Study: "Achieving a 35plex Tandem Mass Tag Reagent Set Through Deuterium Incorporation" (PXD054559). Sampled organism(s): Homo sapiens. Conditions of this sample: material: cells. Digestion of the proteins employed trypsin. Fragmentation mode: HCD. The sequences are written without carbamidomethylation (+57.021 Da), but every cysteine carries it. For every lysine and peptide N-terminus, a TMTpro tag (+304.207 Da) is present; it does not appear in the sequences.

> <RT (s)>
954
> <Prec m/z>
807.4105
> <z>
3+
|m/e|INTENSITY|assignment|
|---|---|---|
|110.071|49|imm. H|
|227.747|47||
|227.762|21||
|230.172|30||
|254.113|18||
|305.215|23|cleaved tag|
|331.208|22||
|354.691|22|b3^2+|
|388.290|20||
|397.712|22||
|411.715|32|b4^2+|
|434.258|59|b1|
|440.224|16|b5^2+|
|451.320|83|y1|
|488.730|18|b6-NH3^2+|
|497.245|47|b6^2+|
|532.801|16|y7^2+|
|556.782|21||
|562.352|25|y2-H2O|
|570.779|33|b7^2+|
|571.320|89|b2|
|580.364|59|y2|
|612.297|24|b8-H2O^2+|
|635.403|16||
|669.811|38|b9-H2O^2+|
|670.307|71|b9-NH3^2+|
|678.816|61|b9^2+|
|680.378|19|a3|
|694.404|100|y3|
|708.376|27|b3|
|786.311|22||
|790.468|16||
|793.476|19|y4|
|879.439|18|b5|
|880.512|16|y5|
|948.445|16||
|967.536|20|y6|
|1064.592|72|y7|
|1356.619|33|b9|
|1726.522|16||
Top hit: EHHNGNFTDPSSVNEK [99%]
Chemical formula: C91[13C]14H160N26[15N]4O35 | Intensity explained: 79% | Organism: Homo sapiens | Observed mass: 2419.210 Da